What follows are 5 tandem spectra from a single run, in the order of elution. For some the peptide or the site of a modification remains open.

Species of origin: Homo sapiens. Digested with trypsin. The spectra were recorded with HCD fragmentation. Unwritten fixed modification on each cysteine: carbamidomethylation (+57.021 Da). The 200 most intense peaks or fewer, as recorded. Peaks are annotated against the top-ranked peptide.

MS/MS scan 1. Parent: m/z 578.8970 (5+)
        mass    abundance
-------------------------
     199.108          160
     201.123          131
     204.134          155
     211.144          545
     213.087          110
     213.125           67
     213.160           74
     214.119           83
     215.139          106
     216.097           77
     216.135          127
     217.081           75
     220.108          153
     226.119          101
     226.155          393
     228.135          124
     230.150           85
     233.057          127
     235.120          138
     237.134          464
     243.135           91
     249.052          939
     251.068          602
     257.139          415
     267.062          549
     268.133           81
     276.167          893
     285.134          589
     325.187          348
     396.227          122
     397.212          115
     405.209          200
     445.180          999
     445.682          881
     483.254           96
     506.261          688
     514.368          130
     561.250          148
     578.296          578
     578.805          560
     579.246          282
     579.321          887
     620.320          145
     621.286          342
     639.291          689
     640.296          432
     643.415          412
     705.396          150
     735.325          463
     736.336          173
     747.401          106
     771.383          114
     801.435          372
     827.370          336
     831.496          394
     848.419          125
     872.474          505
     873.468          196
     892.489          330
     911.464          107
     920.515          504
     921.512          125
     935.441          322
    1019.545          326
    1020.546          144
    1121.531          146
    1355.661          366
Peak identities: 276.167 y2 +TR; 405.209 y3 +E; 506.261 y4 +T; 621.286 y5 +D; 735.325 y6 +N; 848.419 y7 +L; 935.441 y8 +S; 1121.531 y10 +SV; 1355.661 y12 +PH; 892.489 b9-NH3; 325.187 int(PLN); 396.227 int(PLNA); 483.254 int(PLNAS)
Putative peptide: AVPLNASKQDGPMPKPHSVSLNDTETR with an M+1 precursor - 0.80; or something unlisted - 0.20

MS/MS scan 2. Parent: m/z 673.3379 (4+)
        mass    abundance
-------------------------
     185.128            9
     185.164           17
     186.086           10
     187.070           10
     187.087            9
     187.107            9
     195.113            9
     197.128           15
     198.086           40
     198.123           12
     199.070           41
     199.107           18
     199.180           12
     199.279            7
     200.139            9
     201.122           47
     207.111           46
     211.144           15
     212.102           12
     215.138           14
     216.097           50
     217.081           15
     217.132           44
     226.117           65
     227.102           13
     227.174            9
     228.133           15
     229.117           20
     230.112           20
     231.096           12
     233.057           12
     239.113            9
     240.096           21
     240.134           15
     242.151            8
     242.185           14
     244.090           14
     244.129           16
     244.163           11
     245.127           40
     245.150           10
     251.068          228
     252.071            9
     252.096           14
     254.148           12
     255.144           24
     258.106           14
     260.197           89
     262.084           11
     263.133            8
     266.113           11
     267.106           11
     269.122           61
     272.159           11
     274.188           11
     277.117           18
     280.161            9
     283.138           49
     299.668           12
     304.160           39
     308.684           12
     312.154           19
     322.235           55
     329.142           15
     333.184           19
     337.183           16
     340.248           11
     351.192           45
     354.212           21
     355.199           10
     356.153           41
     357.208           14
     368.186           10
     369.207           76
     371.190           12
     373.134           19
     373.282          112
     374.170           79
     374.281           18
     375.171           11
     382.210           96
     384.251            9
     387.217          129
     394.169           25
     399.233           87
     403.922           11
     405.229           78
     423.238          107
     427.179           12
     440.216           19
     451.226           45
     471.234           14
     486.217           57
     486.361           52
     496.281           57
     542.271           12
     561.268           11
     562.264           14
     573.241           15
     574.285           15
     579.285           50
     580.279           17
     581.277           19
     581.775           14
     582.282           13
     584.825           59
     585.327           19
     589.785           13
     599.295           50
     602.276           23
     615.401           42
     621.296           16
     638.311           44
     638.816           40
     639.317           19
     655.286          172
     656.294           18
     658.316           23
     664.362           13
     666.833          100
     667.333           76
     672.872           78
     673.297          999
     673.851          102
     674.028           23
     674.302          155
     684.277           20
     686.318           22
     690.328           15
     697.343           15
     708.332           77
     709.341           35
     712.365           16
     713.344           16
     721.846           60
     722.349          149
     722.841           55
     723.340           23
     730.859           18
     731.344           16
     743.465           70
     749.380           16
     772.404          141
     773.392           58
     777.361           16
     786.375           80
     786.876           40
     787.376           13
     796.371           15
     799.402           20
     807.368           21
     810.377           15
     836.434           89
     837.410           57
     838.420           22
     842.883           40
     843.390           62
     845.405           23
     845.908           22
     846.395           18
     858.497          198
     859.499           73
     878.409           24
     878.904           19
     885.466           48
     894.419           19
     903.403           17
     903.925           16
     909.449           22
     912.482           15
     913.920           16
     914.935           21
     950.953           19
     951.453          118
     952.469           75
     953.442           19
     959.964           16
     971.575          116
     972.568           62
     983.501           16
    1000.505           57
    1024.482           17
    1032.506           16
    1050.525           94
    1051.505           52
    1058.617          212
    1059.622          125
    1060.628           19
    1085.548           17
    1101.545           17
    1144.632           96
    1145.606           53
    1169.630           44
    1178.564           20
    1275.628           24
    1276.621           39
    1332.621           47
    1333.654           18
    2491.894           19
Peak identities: 304.160 y2 +ER; 451.226 y3 +F; 226.117 y3 2+; 579.285 y4 +Q; 708.332 y5 +E; 836.434 y6 +K; 951.453 y7 +D; 1050.525 y8 +V; 1178.564 y9 +Q; 589.785 y9 2+; 1275.628 y10 +P; 638.311 y10 2+; 1332.621 y11 +G; 666.833 y11 2+; 730.859 y12 2+ +Q; 845.405 y14 2+ +TQ; 602.276 y15 3+ +D; 399.233 b4; 496.281 b5 +P; 772.404 b7 +FE; 885.466 b8 +L; 1000.505 b9 +D; 1101.545 b10 +T; 561.268 y4-H2O; 562.264 y4-NH3; 690.328 y5-H2O; 1032.506 y8-H2O; 581.277 y9-NH3 2+; 658.316 y11-NH3 2+; 721.846 y12-H2O 2+; 722.349 y12-NH3 2+; 786.375 y13-NH3 2+; 894.419 y15-NH3 2+; 950.953 y16-NH3 2+; 211.144 b2-NH3; 382.210 b4-NH3; 240.134 b5-NH3 2+; 542.271 b10-H2O 2+; 269.122 int(GNP); 283.138 int(QGP); 374.170 int(PFE); 375.171 int(PFE) iso1; 581.775 y9-NH3 2+ iso1; 582.282 y9-NH3 2+ iso2; 638.816 y10 2+ iso1; 639.317 y10 2+ iso2; 667.333 y11 2+ iso1; 709.341 y5 iso1; 786.876 y13-NH3 2+ iso1; 787.376 y13-NH3 2+ iso2; 845.908 y14 2+ iso1; 1276.621 y10 iso1
Putative peptide: KVGNPFELDTQQGPQVDKEQFER with an M+1 precursor - 0.90
Matched intensity: 28%

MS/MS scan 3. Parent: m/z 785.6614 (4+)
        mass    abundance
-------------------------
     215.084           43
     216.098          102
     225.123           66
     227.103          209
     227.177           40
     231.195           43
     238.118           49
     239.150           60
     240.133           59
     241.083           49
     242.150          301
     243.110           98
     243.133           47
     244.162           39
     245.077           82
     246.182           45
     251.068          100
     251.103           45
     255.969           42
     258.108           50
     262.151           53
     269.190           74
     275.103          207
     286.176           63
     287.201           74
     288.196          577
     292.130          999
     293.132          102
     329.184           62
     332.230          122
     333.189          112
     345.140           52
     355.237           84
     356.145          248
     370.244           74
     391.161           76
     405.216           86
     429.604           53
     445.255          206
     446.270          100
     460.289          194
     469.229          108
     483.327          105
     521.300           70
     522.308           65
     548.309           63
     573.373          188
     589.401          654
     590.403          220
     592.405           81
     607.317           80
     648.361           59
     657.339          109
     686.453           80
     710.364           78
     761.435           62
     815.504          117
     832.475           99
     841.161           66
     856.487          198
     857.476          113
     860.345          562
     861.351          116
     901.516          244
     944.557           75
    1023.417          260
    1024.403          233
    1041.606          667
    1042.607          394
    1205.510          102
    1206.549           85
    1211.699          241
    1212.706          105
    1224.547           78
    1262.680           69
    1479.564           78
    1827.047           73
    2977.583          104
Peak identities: 332.230 y3 +KGK; 460.289 y4 +Q; 573.373 y5 +I; 686.453 y6 +L; 815.504 y7 +E; 944.557 y8 +E; 1041.606 y9 +P; 521.300 y9 2+; 1211.699 y11 +GL; 901.516 y16 2+; 292.130 b2 +YQ; 405.216 b3 +L; 275.103 b2-NH3; 242.150 int(AIG); 329.184 int(LQS); 345.140 int(SQE); 355.237 int(LIQ); 356.145 int(PEE); 370.244 int(IQK); 391.161 int(ENF); 469.229 int(LPEE); 483.327 int(LIQK); 293.132 b2 iso1; 1042.607 y9 iso1; 1212.706 y11 iso1
Putative peptide: YQLQSQENFEAFMKAIGLPEELIQKGK - 0.90
Matched intensity: 44%

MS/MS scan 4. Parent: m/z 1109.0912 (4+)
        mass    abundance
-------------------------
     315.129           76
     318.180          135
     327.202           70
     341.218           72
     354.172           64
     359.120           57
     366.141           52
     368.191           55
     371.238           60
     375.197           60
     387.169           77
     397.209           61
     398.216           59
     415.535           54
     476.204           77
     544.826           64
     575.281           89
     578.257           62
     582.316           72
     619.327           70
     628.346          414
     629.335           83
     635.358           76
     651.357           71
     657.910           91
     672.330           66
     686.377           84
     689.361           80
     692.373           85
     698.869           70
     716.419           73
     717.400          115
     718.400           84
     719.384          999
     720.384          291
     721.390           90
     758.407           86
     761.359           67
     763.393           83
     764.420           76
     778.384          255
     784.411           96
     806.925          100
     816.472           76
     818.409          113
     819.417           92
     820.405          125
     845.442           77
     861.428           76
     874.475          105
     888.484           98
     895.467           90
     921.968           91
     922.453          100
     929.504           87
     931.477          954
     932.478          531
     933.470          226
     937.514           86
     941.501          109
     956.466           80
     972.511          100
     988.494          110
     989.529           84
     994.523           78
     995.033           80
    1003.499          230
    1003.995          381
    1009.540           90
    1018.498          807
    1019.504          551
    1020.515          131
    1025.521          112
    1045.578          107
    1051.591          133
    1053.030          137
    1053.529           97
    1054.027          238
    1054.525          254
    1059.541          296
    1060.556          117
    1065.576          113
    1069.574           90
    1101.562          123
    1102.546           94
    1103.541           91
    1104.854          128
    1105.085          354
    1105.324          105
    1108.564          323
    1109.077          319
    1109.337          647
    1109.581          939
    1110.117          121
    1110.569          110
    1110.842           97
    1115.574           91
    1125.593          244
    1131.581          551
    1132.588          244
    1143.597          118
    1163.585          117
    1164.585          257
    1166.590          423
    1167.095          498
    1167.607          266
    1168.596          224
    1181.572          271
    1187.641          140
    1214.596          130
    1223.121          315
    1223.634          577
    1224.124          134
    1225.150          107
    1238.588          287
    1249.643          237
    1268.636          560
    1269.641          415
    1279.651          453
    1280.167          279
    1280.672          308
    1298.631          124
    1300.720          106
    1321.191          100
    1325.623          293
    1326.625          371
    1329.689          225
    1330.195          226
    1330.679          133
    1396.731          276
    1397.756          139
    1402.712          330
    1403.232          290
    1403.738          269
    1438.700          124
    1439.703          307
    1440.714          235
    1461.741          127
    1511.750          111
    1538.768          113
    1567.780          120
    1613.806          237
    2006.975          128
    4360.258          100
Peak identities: 371.238 y3 +VPR; 719.384 y6 +GQY; 1018.498 y9 +SPD; 1131.581 y10 +L; 1268.636 y11 +H; 1396.731 y12 +K; 698.869 y12 2+; 1511.750 y13 +D; 921.968 y16 2+ +ETT; 1003.499 y17 2+ +Y; 1053.030 y18 2+ +V; 1166.590 y20 2+ +NL; 1223.121 y21 2+ +L; 1279.651 y22 2+ +L; 1402.712 y24 2+ +FV; 318.180 b3 +VFA; 689.361 b6 +ENK; 818.409 b7 +E; 931.477 b8 +I; 1059.541 b9 +Q; 1187.641 b10 +K; 1300.720 b11 +L; 686.377 b12 2+ +A; 888.484 b15 2+ +EQF; 1214.596 y21-NH3 2+; 672.330 b6-NH3; 929.504 b16-NH3 2+; 315.129 int(AEN); 327.202 int(NLV); 341.218 int(LLN); 720.384 y6 iso1; 721.390 y6 iso2; 819.417 b7 iso1; 932.478 b8 iso1; 1003.995 y17 2+ iso1; 1019.504 y9 iso1; 1020.515 y9 iso2; 1053.529 y18 2+ iso1; 1054.027 y18 2+ iso2; 1054.525 y18 2+ iso3; 1132.588 y10 iso1; 1167.095 y20 2+ iso1; 1167.607 y20 2+ iso2; 1269.641 y11 iso1
Putative peptide: VFAENKEIQKLAEQFVLLNLVYETTDKHLSPDGQYVPR with an M+1 precursor - 0.85; or something unlisted - 0.15
Matched intensity: 44%

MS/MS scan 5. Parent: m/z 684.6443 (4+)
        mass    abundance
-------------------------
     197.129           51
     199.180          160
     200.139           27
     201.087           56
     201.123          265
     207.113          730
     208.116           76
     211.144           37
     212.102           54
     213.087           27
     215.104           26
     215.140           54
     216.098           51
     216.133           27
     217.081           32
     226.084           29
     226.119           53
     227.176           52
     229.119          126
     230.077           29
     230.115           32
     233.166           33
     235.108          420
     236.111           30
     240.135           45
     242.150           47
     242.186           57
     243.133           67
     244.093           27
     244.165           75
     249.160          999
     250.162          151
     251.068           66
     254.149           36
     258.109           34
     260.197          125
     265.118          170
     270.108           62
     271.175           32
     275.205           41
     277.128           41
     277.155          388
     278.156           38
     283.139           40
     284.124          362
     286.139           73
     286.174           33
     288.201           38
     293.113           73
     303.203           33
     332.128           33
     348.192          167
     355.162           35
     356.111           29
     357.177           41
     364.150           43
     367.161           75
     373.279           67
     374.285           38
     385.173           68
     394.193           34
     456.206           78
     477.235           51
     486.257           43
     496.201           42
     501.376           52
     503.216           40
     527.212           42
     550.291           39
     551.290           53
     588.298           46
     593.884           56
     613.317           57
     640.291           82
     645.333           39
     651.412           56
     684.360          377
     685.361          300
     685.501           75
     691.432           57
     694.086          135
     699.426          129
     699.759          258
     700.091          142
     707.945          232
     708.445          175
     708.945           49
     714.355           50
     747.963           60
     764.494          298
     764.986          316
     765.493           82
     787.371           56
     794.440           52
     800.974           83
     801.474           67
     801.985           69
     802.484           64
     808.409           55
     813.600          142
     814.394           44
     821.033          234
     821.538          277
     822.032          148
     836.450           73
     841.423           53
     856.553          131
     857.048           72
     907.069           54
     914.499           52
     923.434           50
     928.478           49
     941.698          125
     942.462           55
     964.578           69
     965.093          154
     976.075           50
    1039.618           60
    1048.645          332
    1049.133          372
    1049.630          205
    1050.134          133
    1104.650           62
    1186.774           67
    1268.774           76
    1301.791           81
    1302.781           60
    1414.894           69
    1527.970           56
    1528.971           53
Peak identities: 260.197 y2 +LK; 373.279 y3 +L; 501.376 y4 +K; 813.600 y7 +KAL; 941.698 y8 +K; 1186.774 y10 +NM; 593.884 y10 2+; 1301.791 y11 +D; 651.412 y11 2+; 1414.894 y12 +L; 707.945 y12 2+; 1527.970 y13 +L; 764.494 y13 2+; 821.033 y14 2+ +L; 856.553 y15 2+ +A; 907.069 y16 2+ +T; 964.578 y17 2+ +D; 1048.645 y19 2+ +PA; 699.426 y19 3+; 277.155 b2 +LY; 348.192 b3 +A; 640.291 b5 +YE; 923.434 b8 +PAD; 242.186 y2-H2O; 1039.618 y19-H2O 2+; 1104.650 y20-NH3 2+; 249.160 a2; 284.124 int(PAD); 286.174 int(TAL); 364.150 int(AYE); 385.173 int(PADT); 456.206 int(PADTA); 527.212 int(YAYE); 250.162 a2 iso1; 278.156 b2 iso1; 699.759 y19 3+ iso1; 700.091 y19 3+ iso2; 708.445 y12 2+ iso1; 708.945 y12 2+ iso2; 821.538 y14 2+ iso1; 857.048 y15 2+ iso1; 1528.971 y13 iso1
Putative peptide: LYAYEPADTALLLDNMKKALKLLK - 0.99
Matched intensity: 44%